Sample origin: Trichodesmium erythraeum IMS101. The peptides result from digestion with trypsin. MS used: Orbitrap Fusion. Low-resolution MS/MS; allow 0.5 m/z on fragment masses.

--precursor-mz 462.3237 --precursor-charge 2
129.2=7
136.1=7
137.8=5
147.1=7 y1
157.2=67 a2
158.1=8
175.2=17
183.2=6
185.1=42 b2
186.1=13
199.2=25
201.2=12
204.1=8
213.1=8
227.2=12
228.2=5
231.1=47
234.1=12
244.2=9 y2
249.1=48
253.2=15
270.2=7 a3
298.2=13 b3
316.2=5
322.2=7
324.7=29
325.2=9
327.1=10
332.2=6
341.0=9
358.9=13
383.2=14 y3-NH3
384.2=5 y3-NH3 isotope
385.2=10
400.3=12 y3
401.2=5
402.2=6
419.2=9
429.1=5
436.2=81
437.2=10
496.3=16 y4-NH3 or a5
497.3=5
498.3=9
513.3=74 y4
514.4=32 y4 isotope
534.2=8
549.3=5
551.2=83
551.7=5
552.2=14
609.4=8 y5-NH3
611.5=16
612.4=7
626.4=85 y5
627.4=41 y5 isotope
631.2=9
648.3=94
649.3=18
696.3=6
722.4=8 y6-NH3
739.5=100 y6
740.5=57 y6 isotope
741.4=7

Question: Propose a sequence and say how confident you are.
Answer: ALLILRPK
Match confidence: 0.99
Alternative assignments: none